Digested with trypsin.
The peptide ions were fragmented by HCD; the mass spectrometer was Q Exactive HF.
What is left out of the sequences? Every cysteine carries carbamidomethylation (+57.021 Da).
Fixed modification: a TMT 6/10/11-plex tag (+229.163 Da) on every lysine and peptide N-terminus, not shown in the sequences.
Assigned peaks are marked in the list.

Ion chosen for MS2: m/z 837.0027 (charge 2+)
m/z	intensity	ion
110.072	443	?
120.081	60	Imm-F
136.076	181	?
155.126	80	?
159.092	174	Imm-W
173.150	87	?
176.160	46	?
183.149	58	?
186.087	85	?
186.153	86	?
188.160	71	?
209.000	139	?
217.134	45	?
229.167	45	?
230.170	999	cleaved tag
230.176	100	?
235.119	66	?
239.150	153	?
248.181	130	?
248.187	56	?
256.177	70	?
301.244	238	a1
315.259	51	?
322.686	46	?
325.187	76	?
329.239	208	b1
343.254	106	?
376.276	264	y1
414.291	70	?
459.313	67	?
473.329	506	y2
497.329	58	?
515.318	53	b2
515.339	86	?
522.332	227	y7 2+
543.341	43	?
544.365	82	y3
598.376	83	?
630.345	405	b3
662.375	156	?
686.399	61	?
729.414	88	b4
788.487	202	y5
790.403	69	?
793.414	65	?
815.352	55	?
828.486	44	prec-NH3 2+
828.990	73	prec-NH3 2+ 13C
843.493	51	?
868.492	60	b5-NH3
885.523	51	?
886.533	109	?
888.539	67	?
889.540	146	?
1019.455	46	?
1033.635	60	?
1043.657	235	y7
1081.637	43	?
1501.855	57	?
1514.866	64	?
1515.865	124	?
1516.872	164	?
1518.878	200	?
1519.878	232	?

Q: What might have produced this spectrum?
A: VWDVRPFAPK
Assignment confidence: 0.99

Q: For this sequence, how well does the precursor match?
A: Taking 837.0006 as the calculated m/z, the error equals +2.5 ppm.

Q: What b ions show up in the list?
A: b1, b2, b3 and b4.